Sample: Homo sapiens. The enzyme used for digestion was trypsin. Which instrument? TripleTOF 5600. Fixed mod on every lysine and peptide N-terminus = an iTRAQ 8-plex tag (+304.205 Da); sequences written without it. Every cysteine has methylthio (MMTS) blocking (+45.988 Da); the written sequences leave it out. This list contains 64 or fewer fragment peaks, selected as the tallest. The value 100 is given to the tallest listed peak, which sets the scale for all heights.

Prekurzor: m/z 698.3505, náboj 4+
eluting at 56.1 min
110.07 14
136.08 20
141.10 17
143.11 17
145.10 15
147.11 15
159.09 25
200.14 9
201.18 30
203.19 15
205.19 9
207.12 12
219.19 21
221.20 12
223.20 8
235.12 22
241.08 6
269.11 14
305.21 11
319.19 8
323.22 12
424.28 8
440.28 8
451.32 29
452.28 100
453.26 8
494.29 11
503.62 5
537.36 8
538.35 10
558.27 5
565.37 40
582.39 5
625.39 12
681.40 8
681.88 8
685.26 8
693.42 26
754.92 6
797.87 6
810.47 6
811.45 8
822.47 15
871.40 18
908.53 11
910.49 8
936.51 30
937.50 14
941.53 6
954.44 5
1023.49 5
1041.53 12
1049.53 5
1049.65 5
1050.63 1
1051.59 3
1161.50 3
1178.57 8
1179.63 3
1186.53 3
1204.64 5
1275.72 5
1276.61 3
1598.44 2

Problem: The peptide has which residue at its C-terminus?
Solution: K = lysine.

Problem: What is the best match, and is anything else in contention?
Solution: FIQENIFGICPHMTEDNK
Assignment confidence: firm

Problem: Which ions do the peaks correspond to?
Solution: 451.32: y(1), 910.49: y(5), 1041.53: y(6), 1178.57: y(7), 797.87: y(11)^2, 871.40: y(12)^2, 452.28: b(1), 565.37: b(2), 693.42: b(3), 822.47: b(4), 936.51: b(5), 1179.63: b(7)-17, 537.36: a(2), 110.07: immonium H

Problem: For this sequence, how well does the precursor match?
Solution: The calculated m/z comes out at 698.3523, for an error of -2.6 ppm.

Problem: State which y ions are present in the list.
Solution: y1, y5, y6, y7, y11 and y12.

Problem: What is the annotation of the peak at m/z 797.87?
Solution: The peak at m/z 797.87 is assigned to y(11)^2, which represents the last 11 residues (GICPHMTEDNK), charge 2+.